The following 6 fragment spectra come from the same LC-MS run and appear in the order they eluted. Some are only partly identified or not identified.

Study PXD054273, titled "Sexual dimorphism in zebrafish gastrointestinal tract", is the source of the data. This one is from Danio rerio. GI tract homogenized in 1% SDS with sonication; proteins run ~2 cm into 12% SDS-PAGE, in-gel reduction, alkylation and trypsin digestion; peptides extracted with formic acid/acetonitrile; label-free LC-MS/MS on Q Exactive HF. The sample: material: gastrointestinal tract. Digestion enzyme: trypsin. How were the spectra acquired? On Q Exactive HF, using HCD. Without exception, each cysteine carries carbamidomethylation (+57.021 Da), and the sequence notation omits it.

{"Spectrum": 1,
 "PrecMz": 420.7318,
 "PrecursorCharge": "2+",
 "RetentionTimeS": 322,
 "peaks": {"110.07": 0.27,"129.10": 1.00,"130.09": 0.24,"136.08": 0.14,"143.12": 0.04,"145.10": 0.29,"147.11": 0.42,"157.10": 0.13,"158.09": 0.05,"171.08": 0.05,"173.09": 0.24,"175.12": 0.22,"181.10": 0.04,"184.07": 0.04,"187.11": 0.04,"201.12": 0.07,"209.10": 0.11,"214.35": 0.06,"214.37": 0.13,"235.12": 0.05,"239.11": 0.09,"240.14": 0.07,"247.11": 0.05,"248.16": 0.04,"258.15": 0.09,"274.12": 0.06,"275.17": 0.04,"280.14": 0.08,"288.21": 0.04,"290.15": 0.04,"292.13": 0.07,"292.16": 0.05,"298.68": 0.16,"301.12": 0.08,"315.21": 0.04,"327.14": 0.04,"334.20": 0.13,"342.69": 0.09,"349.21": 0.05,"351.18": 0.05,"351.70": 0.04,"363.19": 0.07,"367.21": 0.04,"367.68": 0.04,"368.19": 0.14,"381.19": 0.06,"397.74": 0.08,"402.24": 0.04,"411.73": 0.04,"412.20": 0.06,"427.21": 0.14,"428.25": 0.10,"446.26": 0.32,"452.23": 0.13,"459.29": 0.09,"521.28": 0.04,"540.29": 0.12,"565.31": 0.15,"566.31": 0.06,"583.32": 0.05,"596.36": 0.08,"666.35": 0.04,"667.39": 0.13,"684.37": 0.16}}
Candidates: {"GVTHPTTK": 0.95}
Molecular formula: C36H61N11O12 | Neutral mass: 839.449 Da
Fragment annotation: {"110.07": "imm H", "129.10": "a2", "130.09": "y1-NH3", "147.11": "y1", "157.10": "b2", "201.12": "internal-VT", "235.12": "internal-HP", "239.11": "internal-TH", "240.14": "b3-H2O", "248.16": "y2", "258.15": "b3", "292.16": "y5^2+", "342.69": "y6^2+", "349.21": "y3", "411.73": "precursor-H2O^2+", "428.25": "y4-H2O", "446.26": "y4", "565.31": "y5-H2O", "583.32": "y5", "666.35": "y6-H2O", "684.37": "y6"}
Further peaks fit a co-eluting peptide: TAAHAIQK, 2+, precursor 420.24. Ions: b2 173.09, y2 275.17, b4 381.19, b5 452.23, y4 459.29, y5 596.36, y6 667.39

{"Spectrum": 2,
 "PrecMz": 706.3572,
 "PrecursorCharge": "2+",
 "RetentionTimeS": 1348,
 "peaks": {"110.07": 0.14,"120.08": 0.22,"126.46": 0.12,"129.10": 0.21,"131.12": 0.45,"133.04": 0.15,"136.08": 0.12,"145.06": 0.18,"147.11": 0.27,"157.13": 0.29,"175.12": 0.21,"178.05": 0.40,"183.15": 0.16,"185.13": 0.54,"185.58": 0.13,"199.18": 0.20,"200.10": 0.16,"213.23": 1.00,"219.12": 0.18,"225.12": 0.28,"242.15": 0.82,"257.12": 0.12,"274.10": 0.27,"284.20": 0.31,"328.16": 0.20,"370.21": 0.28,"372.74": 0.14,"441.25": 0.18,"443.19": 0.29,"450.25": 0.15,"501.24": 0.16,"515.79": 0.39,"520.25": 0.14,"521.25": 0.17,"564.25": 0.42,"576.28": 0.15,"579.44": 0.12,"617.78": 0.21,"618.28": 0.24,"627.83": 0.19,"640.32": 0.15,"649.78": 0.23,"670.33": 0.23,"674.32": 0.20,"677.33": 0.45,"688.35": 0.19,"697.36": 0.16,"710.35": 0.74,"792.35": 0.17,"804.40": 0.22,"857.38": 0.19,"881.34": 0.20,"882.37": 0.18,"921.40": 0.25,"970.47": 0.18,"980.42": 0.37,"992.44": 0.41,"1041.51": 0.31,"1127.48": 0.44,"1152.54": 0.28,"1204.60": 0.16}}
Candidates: unassigned
Neutral mass: 1410.700 Da

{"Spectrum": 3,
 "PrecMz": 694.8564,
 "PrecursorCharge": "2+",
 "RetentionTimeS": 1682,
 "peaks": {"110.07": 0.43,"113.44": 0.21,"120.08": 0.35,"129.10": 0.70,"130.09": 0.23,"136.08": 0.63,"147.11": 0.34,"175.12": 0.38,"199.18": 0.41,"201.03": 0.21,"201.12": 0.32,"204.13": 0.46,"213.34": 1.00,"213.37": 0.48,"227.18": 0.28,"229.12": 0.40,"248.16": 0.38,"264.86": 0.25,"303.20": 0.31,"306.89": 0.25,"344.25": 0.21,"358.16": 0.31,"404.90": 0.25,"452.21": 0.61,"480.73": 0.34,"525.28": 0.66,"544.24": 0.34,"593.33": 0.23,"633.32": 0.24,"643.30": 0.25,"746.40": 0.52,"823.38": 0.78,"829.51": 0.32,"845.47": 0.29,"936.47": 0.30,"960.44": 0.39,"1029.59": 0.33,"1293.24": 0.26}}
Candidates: {"VEEWVLENKDK": 0.95}
Molecular formula: C62H97N15O21 | Neutral mass: 1387.698 Da
Fragment annotation: {"129.10": "y1-H2O", "130.09": "y1-NH3", "147.11": "y1", "201.12": "a2", "229.12": "b2", "358.16": "b3", "544.24": "b4", "633.32": "y5", "746.40": "y6", "845.47": "y7"}

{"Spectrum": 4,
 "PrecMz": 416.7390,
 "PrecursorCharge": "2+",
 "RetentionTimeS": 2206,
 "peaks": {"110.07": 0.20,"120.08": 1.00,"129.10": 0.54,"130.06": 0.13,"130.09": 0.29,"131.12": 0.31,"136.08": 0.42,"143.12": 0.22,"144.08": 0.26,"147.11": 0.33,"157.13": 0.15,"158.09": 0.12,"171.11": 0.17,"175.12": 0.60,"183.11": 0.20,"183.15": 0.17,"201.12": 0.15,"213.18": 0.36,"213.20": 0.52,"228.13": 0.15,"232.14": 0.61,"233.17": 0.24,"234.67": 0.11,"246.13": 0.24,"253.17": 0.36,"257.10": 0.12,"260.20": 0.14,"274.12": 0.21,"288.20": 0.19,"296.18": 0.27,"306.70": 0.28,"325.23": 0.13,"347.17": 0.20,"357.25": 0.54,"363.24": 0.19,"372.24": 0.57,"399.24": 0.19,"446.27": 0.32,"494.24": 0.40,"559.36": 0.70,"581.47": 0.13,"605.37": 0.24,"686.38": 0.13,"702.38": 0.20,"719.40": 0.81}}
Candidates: {"LCLASLR": 0.85}
Molecular formula: C35H65N11O10S | Neutral mass: 831.463 Da
Fragment annotation: {"158.09": "y1-NH3", "175.12": "y1", "246.13": "a2", "274.12": "b2", "288.20": "y2", "446.27": "y4", "559.36": "y5", "719.40": "y6"}

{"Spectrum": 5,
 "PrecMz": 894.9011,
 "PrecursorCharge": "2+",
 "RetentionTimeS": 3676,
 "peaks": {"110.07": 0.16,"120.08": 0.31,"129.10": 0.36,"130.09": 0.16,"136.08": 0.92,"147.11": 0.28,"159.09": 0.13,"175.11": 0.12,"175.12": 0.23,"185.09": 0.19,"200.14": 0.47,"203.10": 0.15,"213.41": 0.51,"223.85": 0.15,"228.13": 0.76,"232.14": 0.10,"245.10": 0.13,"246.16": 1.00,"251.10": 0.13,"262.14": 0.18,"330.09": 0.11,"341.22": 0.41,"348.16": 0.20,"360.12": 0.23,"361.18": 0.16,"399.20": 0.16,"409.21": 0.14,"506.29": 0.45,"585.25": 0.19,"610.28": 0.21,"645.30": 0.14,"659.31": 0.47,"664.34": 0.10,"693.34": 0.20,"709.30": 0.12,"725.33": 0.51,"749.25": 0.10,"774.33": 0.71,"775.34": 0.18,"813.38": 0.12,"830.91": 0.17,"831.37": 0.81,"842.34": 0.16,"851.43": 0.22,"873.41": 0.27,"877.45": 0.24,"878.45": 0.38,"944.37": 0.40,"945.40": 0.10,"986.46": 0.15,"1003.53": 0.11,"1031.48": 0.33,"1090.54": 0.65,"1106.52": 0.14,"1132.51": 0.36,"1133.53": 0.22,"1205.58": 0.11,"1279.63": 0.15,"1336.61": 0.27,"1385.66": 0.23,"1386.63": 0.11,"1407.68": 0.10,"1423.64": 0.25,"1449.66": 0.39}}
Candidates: unidentified
Neutral mass: 1787.788 Da

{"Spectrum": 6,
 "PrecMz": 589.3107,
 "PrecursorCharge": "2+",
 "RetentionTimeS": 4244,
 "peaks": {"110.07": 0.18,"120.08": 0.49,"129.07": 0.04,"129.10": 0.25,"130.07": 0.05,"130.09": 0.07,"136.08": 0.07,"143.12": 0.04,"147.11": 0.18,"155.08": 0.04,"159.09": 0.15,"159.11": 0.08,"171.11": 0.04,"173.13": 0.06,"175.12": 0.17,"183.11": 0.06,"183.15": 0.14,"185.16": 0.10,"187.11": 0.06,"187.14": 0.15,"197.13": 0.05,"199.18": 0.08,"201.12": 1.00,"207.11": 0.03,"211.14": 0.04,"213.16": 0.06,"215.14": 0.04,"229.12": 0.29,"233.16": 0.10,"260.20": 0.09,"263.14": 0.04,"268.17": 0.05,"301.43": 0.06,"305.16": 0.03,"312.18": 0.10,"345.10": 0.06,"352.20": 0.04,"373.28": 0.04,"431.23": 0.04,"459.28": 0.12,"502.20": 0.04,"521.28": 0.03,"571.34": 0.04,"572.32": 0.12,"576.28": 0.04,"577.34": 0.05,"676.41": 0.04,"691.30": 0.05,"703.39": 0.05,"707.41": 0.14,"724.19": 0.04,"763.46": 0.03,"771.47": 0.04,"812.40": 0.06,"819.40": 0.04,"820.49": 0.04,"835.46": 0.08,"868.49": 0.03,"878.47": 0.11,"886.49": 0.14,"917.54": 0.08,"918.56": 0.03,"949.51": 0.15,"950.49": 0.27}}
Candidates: {"DLADSVSMVLK": 0.90}
Molecular formula: C50H88N12O18S | Neutral mass: 1176.607 Da
Fragment annotation: {"129.10": "y1-H2O", "130.09": "y1-NH3", "147.11": "y1", "201.12": "a2", "229.12": "b2", "260.20": "y2", "431.23": "internal-SMVL", "577.34": "y5", "676.41": "y6", "878.47": "y8", "949.51": "y9"}